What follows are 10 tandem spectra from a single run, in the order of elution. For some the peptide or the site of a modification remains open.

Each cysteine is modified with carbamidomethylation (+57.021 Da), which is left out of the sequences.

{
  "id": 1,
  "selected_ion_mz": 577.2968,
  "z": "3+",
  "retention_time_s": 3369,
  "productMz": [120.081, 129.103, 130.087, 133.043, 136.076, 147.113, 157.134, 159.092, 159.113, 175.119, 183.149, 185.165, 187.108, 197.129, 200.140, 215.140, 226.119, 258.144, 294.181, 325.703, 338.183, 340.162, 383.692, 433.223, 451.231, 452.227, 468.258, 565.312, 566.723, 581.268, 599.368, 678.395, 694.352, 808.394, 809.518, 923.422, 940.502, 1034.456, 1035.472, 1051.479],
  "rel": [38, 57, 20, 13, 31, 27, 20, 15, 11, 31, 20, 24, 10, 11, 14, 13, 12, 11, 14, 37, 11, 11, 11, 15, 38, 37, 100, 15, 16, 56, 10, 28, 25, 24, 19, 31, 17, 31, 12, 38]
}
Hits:
1) KPQNPIQDNLENYR isolated at M+1 - high
Stretches of unproven order: K1-N4
Matched peaks:
136.076: immonium Y
175.119: y1
226.119: b4-NH3^2
338.183: y2
340.162: PQN internal
451.231: b4-NH3
452.227: y3
468.258: b4
565.312: b5
581.268: y4
678.395: b6
694.352: y5
808.394: y6
923.422: y7
1034.456: y8-NH3
1051.479: y8

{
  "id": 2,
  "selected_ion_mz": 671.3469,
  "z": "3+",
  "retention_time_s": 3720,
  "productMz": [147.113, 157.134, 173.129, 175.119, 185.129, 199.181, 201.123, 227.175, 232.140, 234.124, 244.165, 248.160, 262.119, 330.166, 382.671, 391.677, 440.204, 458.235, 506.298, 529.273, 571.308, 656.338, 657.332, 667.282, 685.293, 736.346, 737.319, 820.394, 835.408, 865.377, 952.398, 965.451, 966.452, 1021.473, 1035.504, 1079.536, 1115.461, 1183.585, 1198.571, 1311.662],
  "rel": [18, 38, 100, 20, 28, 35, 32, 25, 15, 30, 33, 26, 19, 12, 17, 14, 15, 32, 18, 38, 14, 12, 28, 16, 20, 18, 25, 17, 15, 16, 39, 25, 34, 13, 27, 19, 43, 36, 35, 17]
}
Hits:
1) LASATANALYSSNLRDDTK isolated at M+1 - medium
2) LASATAN(deam)ALYSSNLRDDTK - very low
A deamidated peptide is hard to tell from a heavier isotope of the unmodified one.
Matched peaks for the first candidate:
147.113: y1
157.134: a2
185.129: b2
244.165: a3
248.160: y2
656.338: y11^2
1035.504: y9
1198.571: y10
1311.662: y11

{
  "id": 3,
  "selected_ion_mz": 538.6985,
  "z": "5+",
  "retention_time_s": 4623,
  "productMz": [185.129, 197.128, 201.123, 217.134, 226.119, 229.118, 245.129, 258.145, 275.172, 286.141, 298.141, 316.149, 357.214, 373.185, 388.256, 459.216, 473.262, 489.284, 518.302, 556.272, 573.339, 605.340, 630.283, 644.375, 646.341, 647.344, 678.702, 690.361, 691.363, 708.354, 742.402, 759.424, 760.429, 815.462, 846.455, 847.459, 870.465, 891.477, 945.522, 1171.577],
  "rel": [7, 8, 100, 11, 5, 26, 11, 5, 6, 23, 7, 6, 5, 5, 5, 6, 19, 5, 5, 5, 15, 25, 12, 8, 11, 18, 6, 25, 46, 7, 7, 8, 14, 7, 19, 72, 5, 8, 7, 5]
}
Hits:
1) IALDKNPETRPSAAQLLQHPFVSR isolated at M+1 - fairly high
Stretches of unproven order: I1-A2, L3-D4, K5-N6, E8-L17, P20-R24
Matched peaks:
185.129: b2
245.129: y2-NH3
605.340: y5
646.341: y17^3
678.702: y18^3
742.402: y6
759.424: y20^3
870.465: y7

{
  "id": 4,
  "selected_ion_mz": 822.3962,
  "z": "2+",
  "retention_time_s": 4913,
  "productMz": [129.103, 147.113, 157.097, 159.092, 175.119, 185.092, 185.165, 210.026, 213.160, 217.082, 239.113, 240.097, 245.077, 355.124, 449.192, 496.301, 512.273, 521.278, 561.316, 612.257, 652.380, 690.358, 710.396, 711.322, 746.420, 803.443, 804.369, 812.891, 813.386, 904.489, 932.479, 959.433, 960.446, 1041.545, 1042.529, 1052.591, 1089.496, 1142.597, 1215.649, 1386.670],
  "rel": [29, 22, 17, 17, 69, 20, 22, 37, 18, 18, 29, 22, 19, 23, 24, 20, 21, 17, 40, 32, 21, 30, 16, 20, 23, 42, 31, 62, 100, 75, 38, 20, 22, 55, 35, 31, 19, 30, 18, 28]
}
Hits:
1) QQDETHTLESWLR isolated at M+1 - high
Stretches of unproven order: D3-E4, S10-L12
Matched peaks:
159.092: immonium W
175.119: y1
217.082: ES internal
239.113: b2-H2O
240.097: b2-NH3
245.077: DE internal
355.124: b3-NH3
512.273: y8-H2O^2
521.278: y8^2
561.316: y4
690.358: y5
803.443: y6
812.891: parent-H2O^2
813.386: parent-NH3^2
904.489: y7
1041.545: y8
1142.597: y9
1386.670: y11

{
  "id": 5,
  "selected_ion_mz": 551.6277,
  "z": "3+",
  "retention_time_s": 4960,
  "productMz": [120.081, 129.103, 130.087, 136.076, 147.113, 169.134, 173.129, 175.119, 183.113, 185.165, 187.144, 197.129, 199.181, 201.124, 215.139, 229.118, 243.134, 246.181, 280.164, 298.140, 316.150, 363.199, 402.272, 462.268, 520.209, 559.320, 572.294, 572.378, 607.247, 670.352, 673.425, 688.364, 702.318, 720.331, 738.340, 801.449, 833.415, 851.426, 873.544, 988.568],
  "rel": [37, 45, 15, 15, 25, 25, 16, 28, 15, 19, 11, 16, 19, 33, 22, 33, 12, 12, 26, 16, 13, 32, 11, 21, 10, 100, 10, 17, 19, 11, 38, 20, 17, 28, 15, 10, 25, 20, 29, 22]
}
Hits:
1) KFNFPTVALHSMMK isolated at M+2 - low
2) VETLRPHVVGSGGTDK isolated at M+1 - very low
The evidence is split between these peptides.
Matched peaks for the first candidate:
120.081: immonium F
129.103: y1-H2O
130.087: y1-NH3
147.113: y1

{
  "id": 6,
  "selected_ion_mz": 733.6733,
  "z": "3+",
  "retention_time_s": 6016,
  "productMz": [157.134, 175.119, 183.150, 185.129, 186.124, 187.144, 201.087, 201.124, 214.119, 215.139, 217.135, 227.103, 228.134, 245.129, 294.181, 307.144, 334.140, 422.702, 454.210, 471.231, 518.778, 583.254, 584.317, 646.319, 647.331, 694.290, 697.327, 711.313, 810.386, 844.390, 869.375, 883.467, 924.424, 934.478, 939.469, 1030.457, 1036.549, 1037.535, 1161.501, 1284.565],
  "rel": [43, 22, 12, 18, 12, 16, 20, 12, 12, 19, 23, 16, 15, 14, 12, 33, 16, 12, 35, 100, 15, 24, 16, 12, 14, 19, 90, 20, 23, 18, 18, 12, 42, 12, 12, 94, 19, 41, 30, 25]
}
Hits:
1) RQADPEFADMINVQEFCK isolated at M+1 - high
Stretches of unproven order: R1-D4, P5-E6, A8-D9, C17-K18
Matched peaks:
186.124: NV-CO internal
214.119: NV internal
227.103: PE internal
228.134: IN internal
307.144: y2
334.140: FAD internal
422.702: b7^2
454.210: y3
471.231: b4
583.254: y4
694.290: y5-NH3
697.327: b6
711.313: y5
810.386: y6
844.390: b7
924.424: y7
1030.457: b9
1161.501: b10

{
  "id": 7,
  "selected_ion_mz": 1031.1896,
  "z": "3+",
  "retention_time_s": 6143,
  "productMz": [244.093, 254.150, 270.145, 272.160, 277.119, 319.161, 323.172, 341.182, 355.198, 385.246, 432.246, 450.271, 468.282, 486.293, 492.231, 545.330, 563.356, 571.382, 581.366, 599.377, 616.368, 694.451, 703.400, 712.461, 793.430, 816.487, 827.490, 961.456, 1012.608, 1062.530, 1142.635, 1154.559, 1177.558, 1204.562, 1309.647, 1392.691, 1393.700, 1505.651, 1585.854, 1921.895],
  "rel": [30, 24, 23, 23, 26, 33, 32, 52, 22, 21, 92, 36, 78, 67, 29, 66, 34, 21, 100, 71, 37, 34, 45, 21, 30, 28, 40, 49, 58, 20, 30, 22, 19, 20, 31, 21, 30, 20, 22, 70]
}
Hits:
1) LSLSAPLTTNGLPESTDSKDSELQLSEEK isolated at M+2 - fairly high
Stretches of unproven order: L1-A5, P6-L7, T8-L12, P13-D17, S18-K19, S21-L25, S26-K29
Matched peaks:
492.231: y4
961.456: y17^2
1062.530: y9
1177.558: y10
1204.562: y22^2
1309.647: y24^2
1392.691: y12
1393.700: y12 isotope
1921.895: y17

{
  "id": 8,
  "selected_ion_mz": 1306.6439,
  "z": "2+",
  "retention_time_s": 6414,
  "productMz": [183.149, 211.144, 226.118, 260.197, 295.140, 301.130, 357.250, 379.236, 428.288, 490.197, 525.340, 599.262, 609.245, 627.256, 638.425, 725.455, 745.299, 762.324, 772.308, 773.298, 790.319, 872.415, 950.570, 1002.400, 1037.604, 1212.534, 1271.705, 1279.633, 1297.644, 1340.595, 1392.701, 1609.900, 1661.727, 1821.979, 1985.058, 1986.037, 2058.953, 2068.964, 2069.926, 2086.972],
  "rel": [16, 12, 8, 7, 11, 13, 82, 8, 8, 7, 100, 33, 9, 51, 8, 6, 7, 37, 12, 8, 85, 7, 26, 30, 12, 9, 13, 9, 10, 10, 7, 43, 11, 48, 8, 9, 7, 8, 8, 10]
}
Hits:
1) MTEQHYPDPIQSFSPQSIPAPLK isolated at M+1 - high
Stretches of unproven order: M1-Q4, P7-D8, P9-I10, S12-F13, P15-Q16, L22-K23
Matched peaks:
183.149: PI-CO internal
211.144: PI internal
226.118: PQ internal
260.197: y2
301.130: HY internal
357.250: y3
379.236: IPAP internal
428.288: y4
490.197: b4
525.340: y5
599.262: a5
609.245: b5-H2O
627.256: b5
638.425: y6
725.455: y7
762.324: a6
772.308: b6-H2O
773.298: b6-NH3
790.319: b6
950.570: y9
1002.400: b8
1037.604: y10
1212.534: b10
1271.705: y12
1297.644: parent-NH3^2
1340.595: b11
1609.900: y15
1661.727: b14
1821.979: y17
1985.058: y18
2058.953: a18
2068.964: b18-H2O
2069.926: b18-NH3
2086.972: b18

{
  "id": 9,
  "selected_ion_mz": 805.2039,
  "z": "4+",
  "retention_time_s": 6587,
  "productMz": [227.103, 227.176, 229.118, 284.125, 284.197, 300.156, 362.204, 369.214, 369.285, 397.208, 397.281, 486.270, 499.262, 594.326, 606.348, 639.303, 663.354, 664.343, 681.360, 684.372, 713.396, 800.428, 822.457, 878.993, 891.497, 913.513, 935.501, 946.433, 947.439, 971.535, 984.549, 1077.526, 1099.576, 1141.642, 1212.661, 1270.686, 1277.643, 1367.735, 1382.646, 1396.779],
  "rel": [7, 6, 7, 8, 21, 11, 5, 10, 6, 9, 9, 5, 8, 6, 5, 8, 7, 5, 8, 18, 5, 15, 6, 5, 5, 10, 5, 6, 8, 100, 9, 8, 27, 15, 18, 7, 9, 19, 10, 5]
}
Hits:
1) LKPPSNVVSPLEQALTQHGAHGNNLIAVLAK isolated at M+1 - low
Matched peaks:
822.457: y16^2
878.993: y17^2

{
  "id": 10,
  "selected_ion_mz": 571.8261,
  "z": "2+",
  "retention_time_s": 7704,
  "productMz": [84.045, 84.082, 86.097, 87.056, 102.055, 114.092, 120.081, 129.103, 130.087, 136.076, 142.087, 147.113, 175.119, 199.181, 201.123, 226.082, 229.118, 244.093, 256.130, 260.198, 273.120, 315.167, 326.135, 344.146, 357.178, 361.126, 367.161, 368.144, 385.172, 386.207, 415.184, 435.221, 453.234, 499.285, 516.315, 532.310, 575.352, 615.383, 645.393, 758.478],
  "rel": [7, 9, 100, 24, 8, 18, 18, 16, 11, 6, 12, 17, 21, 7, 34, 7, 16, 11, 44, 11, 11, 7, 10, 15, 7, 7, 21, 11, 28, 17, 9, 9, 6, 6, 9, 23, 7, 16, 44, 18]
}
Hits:
1) (fo)-INEILSNALK - medium
Matched peaks:
84.045: immonium E-H2O
84.082: immonium K-NH3
86.097: immonium L/I
87.056: immonium N
102.055: immonium E
114.092: a1
129.103: y1-H2O
130.087: y1-NH3
142.087: b1
147.113: y1
201.123: LS internal
226.082: NE-H2O internal
244.093: NE internal
256.130: b2
260.198: y2
273.120: SNA internal
315.167: LSN internal
357.178: a3
367.161: b3-H2O
368.144: b3-NH3
385.172: b3
532.310: y5
645.393: y6
758.478: y7

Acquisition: This one is from Mus musculus. Sample conditions: genotype: wild type. Peptides were produced with trypsin as the protease. The experiment used HCD for fragmentation.